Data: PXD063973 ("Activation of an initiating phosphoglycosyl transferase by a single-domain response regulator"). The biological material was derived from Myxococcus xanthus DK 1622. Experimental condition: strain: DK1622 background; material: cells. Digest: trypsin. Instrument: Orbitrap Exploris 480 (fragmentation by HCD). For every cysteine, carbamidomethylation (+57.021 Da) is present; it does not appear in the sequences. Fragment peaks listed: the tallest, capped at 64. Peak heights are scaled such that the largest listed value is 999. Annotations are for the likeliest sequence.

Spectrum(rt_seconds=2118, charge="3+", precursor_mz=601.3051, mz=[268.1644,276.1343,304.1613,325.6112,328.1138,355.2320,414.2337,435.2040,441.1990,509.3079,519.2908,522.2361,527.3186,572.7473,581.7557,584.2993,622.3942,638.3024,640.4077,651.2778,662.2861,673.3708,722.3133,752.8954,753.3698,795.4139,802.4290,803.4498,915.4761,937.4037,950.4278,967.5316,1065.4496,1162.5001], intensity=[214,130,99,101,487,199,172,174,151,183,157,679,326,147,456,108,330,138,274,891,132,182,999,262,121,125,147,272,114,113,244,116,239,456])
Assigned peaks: 304.16: y2 +ER, 435.20: y3 +M, 522.24: y4 +S, 651.28: y5 +E, 722.31: y6 +A, 950.43: y8 +DL, 1065.45: y9 +D, 1162.50: y10 +P, 581.76: y10(2+), 638.30: y11(2+) +L, 414.23: b5, 527.32: b6 +L, 640.41: b7 +L, 572.75: y10-H2O(2+), 268.16: b3-H2O, 509.31: b6-H2O, 622.39: b7-H2O, 328.11: PDD internal, 355.23: LGAL internal, 441.20: LPDD internal
Interpretation: ATLGALLPDDLAESMER
Reliability: very strong, 99%
Modified residues: none
Elemental formula: C76H128N20O28S
Monoisotopic mass: 1800.8928 Da
Mass error: +0.4 ppm
Precursor neutral mass: 1800.893 Da
Order taken from the database: A1-A5, D10-L11, E16-R17